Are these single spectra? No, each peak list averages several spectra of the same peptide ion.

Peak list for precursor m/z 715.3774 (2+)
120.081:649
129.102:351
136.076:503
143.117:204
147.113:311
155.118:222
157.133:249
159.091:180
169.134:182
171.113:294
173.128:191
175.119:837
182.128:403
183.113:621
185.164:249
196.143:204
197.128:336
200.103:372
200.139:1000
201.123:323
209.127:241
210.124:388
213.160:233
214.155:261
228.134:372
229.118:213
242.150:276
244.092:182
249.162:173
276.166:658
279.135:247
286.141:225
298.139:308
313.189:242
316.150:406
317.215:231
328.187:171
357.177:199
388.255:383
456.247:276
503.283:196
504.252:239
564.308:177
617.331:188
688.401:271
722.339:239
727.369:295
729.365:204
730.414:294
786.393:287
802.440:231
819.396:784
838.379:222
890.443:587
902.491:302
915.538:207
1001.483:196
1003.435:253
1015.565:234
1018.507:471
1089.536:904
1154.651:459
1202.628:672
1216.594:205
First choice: QVIAQYYEFLR
Confidence: secure
Mods: none
Formula: C68H100N16O18
Theoretical neutral mass: 1428.7402 Da
Share of listed intensity explained: 34%
Labelled peaks: 175.12 is y1 | 564.31 is y4 | 727.37 is y5 | 890.44 is y6 | 1018.51 is y7 | 1089.54 is y8 | 1202.63 is y9 | 228.13 is b2 | 1001.48 is y7-NH3 | 210.12 is b2-H2O | 200.14 is a2 | 313.19 is internal IAQ | 120.08 is F immonium | 136.08 is Y immonium

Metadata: Species sampled: Escherichia coli. Fragmentation technique: HCD.